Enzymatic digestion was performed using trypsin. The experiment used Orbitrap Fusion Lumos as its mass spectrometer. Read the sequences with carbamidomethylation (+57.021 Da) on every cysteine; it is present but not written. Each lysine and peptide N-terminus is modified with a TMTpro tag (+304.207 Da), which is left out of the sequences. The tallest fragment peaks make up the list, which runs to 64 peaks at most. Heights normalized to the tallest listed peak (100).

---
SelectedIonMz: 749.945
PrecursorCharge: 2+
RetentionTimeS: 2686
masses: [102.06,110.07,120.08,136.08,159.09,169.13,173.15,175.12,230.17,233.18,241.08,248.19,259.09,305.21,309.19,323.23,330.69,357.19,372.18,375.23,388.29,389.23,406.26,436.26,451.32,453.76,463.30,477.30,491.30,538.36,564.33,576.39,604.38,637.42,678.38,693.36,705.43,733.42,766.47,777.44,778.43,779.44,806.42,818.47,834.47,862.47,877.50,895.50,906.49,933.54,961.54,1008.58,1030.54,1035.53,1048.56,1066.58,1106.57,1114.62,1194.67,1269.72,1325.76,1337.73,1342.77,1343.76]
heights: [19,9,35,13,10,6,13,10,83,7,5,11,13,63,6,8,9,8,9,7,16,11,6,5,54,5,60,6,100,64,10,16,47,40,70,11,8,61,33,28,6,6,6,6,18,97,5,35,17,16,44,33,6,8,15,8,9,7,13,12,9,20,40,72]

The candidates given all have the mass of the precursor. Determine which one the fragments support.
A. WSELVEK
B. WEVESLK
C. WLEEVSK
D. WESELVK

C; WLEEVSK. In terms of matched b and y ions, the counts are 4 for A, 4 for B, 10 for C and 4 for D.

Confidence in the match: very high, 99%
Peak assignments: 102.06 immonium E, 159.09 immonium W, 241.08 internal EE-18, 259.09 internal EE, 305.21 whole tag, 372.18 internal LEE, 375.23 y4-17^2, 451.32 y1, 463.30 a1, 491.30 b1, 538.36 y2, 576.39 a2, 604.38 b2, 637.42 y3, 705.43 a3, 733.42 b3, 766.47 y4, 834.47 a4, 862.47 b4, 877.50 y5-18, 933.54 a5, 961.54 b5, 1048.56 b6